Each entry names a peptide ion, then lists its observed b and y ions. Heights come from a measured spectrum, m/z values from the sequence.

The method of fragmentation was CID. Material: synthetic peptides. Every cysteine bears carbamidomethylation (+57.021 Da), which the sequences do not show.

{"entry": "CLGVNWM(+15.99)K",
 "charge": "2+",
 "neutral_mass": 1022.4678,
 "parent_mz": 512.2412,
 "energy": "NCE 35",
 "MZ": [147.113, 274.122, 294.148, 297.639, 331.143, 347.173, 375.684, 430.212, 432.226, 480.228, 544.255, 594.270, 693.339, 730.334, 750.360, 863.444, 877.370],
 "h": [1, 21, 4, 1, 14, 1, 1, 9, 1, 30, 2, 33, 9, 2, 100, 2, 5],
 "assignment": ["y(1)", "b(2)", "y(2)", "y(4)²⁺", "b(3)", "y(5)²⁺", "y(6)²⁺", "b(4)", "y(7)²⁺", "y(3)", "b(5)", "y(4)", "y(5)", "b(6)", "y(6)", "y(7)", "b(7)"]}

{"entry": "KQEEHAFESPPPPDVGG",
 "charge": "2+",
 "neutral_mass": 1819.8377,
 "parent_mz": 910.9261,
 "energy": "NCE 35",
 "MZ": [257.161, 347.156, 386.203, 444.209, 500.230, 515.246, 541.262, 592.273, 638.314, 640.799, 652.305, 689.325, 718.328, 723.342, 735.367, 737.852, 782.849, 795.365, 822.399, 844.899, 870.410, 873.410, 951.442, 999.453, 1086.485, 1098.510, 1169.547, 1183.538, 1280.591, 1306.606, 1377.643, 1435.649, 1474.696, 1564.691, 1589.723, 1688.792, 1692.750],
 "h": [1, 1, 1, 5, 1, 2, 32, 2, 36, 3, 8, 9, 1, 17, 100, 4, 1, 55, 22, 67, 14, 16, 2, 32, 82, 8, 4, 20, 20, 5, 6, 2, 1, 1, 1, 1, 1],
 "assignment": ["b(2)", "y(4)", "b(3)", "y(5)", "b(8)²⁺", "b(4)", "y(6)", "b(10)²⁺", "y(7)", "b(11)²⁺", "b(5)", "b(12)²⁺", "y(14)²⁺", "b(6)", "y(8)", "b(13)²⁺", "y(15)²⁺", "b(14)²⁺", "y(9)", "b(15)²⁺", "b(7)", "b(16)²⁺", "y(10)", "b(8)", "b(9)", "y(11)", "y(12)", "b(10)", "b(11)", "y(13)", "b(12)", "y(14)", "b(13)", "y(15)", "b(14)", "b(15)", "y(16)"]}

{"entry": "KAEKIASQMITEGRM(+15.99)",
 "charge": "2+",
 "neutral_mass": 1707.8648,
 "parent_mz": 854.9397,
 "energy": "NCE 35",
 "MZ": [322.154, 329.182, 379.176, 427.199, 428.748, 457.277, 491.228, 508.218, 570.263, 570.361, 601.334, 609.266, 641.398, 694.366, 722.350, 728.430, 755.374, 772.417, 981.449, 987.529, 1068.481, 1100.613, 1139.518, 1201.661, 1252.602, 1330.703, 1380.697, 1387.725, 1509.740],
 "h": [2, 15, 22, 4, 3, 31, 5, 17, 30, 30, 3, 41, 32, 16, 33, 25, 28, 100, 22, 19, 44, 53, 79, 12, 44, 42, 13, 4, 5],
 "assignment": ["y(2)", "b(3)", "y(3)", "y(7)²⁺", "b(8)²⁺", "b(4)", "y(8)²⁺", "y(4)", "y(10)²⁺", "b(5)", "b(11)²⁺", "y(5)", "b(6)", "b(13)²⁺", "y(6)", "b(7)", "y(13)²⁺", "b(14)²⁺", "y(8)", "b(9)", "y(9)", "b(10)", "y(10)", "b(11)", "y(11)", "b(12)", "y(12)", "b(13)", "y(13)"]}

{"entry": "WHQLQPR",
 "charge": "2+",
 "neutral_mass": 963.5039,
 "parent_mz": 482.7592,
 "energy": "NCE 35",
 "MZ": [175.119, 257.161, 272.172, 321.190, 324.146, 389.720, 400.230, 452.204, 513.314, 565.288, 641.373, 693.347, 778.432, 790.399],
 "h": [1, 1, 14, 1, 71, 38, 9, 14, 21, 4, 100, 12, 3, 1],
 "assignment": ["y(1)", "y(4)²⁺", "y(2)", "y(5)²⁺", "b(2)", "y(6)²⁺", "y(3)", "b(3)", "y(4)", "b(4)", "y(5)", "b(5)", "y(6)", "b(6)"]}

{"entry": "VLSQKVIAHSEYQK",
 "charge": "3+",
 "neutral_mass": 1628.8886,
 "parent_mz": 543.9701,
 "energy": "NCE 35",
 "MZ": [213.160, 219.621, 275.171, 284.142, 300.192, 328.211, 396.188, 420.271, 428.250, 431.706, 438.235, 488.801, 532.317, 537.783, 556.345, 567.277, 601.830, 654.309, 655.414, 665.859, 678.370, 709.375, 742.399, 765.917, 768.498, 791.368, 839.535, 862.405, 975.489, 976.594, 1063.626, 1074.558, 1355.732],
 "h": [6, 1, 1, 14, 2, 1, 6, 2, 2, 2, 4, 7, 26, 45, 2, 2, 7, 11, 7, 5, 5, 100, 9, 14, 2, 4, 4, 3, 2, 1, 1, 1, 1],
 "assignment": ["b(2)", "y(3)²⁺", "y(2)", "y(4)²⁺", "b(3)", "b(6)²⁺", "y(6)²⁺", "b(8)²⁺", "b(4)", "y(7)²⁺", "y(3)", "b(9)²⁺", "b(10)²⁺", "y(9)²⁺", "b(5)", "y(4)", "y(10)²⁺", "y(5)", "b(6)", "y(11)²⁺", "b(12)²⁺", "y(12)²⁺", "b(13)²⁺", "y(13)²⁺", "b(7)", "y(6)", "b(8)", "y(7)", "y(8)", "b(9)", "b(10)", "y(9)", "b(12)"]}

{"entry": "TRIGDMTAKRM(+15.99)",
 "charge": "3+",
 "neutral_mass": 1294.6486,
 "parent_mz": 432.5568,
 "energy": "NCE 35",
 "MZ": [166.053, 186.124, 225.628, 258.156, 261.147, 272.148, 311.671, 322.154, 337.668, 371.240, 377.191, 388.192, 423.711, 428.262, 450.249, 463.215, 487.758, 519.757, 521.286, 543.289, 565.809, 597.808, 622.334, 674.329, 753.375, 775.377, 846.414, 925.423, 974.509],
 "h": [2, 1, 1, 3, 5, 1, 7, 3, 1, 1, 100, 3, 2, 1, 7, 1, 2, 5, 16, 78, 8, 1, 6, 8, 1, 2, 1, 1, 1],
 "assignment": ["y(1)", "b(3)²⁺", "y(3)²⁺", "b(2)", "y(4)²⁺", "b(5)²⁺", "y(5)²⁺", "y(2)", "b(6)²⁺", "b(3)", "y(6)²⁺", "b(7)²⁺", "b(8)²⁺", "b(4)", "y(3)", "y(8)²⁺", "b(9)²⁺", "y(9)²⁺", "y(4)", "b(5)", "b(10)²⁺", "y(10)²⁺", "y(5)", "b(6)", "y(6)", "b(7)", "b(8)", "y(8)", "b(9)"]}

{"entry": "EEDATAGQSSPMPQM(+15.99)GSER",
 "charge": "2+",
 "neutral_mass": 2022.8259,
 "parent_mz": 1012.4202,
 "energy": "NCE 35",
 "MZ": [304.162, 374.119, 391.194, 445.157, 448.215, 524.731, 546.204, 568.247, 595.250, 617.241, 674.263, 704.303, 723.309, 739.822, 790.346, 802.321, 820.362, 825.864, 883.378, 889.353, 947.899, 951.402, 976.385, 1048.455, 1073.438, 1135.487, 1204.479, 1222.519, 1301.531, 1350.578, 1407.599, 1429.590, 1478.636, 1576.625, 1579.684, 1633.647, 1650.721, 1720.679, 1765.748, 1849.721],
 "h": [1, 1, 2, 2, 13, 1, 3, 1, 5, 6, 2, 3, 1, 4, 10, 13, 77, 5, 7, 12, 1, 4, 23, 100, 1, 49, 23, 49, 1, 7, 39, 2, 17, 8, 4, 1, 1, 2, 1, 3],
 "assignment": ["y(2)", "b(3)", "y(3)", "b(4)", "y(4)", "y(9)²⁺", "b(5)", "y(10)²⁺", "y(5)", "b(6)", "b(7)", "y(13)²⁺", "y(6)", "y(14)²⁺", "y(15)²⁺", "b(8)", "y(7)", "y(16)²⁺", "y(17)²⁺", "b(9)", "y(18)²⁺", "y(8)", "b(10)", "y(9)", "b(11)", "y(10)", "b(12)", "y(11)", "b(13)", "y(12)", "y(13)", "b(14)", "y(14)", "b(15)", "y(15)", "b(16)", "y(16)", "b(17)", "y(17)", "b(18)"]}

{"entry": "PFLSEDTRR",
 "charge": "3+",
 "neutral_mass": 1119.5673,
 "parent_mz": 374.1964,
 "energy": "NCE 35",
 "MZ": [166.114, 175.119, 216.638, 245.128, 274.151, 331.220, 338.672, 358.213, 382.188, 432.268, 438.730, 445.245, 473.735, 512.265, 547.295, 574.287, 676.337, 689.314, 763.369, 876.453],
 "h": [1, 7, 100, 8, 4, 1, 2, 5, 8, 2, 51, 3, 2, 33, 1, 2, 1, 21, 1, 1],
 "assignment": ["y(2)²⁺", "y(1)", "y(3)²⁺", "b(2)", "y(4)²⁺", "y(2)", "y(5)²⁺", "b(3)", "y(6)²⁺", "y(3)", "y(7)²⁺", "b(4)", "b(8)²⁺", "y(8)²⁺", "y(4)", "b(5)", "y(5)", "b(6)", "y(6)", "y(7)"]}

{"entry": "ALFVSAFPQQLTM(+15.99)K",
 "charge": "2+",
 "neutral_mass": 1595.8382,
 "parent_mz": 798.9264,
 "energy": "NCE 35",
 "MZ": [294.148, 332.197, 395.196, 431.229, 431.265, 504.763, 508.280, 518.297, 540.281, 589.334, 633.332, 636.339, 706.866, 736.403, 763.408, 764.397, 833.456, 861.450, 961.514, 1008.518, 1079.555, 1089.573, 1166.587, 1202.657, 1265.656, 1303.704, 1412.724, 1450.740],
 "h": [1, 8, 10, 7, 7, 1, 6, 5, 1, 17, 5, 4, 10, 40, 1, 2, 1, 100, 3, 56, 21, 5, 36, 13, 4, 4, 1, 3],
 "assignment": ["y(2)", "b(3)", "y(3)", "y(7)²⁺", "b(4)", "y(8)²⁺", "y(4)", "b(5)", "y(9)²⁺", "b(6)", "y(11)²⁺", "y(5)", "y(12)²⁺", "b(7)", "y(13)²⁺", "y(6)", "b(8)", "y(7)", "b(9)", "y(8)", "y(9)", "b(10)", "y(10)", "b(11)", "y(11)", "b(12)", "y(12)", "b(13)"]}